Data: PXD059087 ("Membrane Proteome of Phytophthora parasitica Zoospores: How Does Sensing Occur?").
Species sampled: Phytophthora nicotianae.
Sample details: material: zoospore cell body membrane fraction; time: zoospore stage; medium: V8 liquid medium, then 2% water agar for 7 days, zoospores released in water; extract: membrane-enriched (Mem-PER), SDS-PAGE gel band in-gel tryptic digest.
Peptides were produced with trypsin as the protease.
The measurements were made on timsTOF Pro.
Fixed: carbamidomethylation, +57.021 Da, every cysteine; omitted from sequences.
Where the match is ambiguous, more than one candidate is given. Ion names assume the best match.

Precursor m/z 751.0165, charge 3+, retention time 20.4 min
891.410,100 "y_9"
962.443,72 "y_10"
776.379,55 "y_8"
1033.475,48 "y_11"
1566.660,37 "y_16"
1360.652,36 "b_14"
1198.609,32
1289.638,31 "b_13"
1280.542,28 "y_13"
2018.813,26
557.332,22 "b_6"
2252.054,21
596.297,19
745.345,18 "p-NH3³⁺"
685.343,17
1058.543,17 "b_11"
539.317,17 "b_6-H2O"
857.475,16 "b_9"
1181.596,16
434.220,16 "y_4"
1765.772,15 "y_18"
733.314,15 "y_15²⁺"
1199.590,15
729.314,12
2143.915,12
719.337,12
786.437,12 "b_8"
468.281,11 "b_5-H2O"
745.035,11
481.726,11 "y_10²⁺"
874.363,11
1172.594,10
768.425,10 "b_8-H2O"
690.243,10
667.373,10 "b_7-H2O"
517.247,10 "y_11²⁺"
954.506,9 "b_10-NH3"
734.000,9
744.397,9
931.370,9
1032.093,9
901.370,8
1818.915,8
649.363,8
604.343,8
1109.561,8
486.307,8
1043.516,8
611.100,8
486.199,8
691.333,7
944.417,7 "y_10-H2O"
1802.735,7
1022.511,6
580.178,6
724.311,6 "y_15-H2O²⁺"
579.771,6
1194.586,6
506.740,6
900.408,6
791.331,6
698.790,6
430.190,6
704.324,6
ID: LTVTAAQTANSCAADGN(+0.98)GIADTK
Estimated confidence: 90%
Other candidates: none in contention
Calculated monoisotopic mass: 2250.0434 Da
Residues the ladder does not order: L1-A5, G16-I19, A20-K23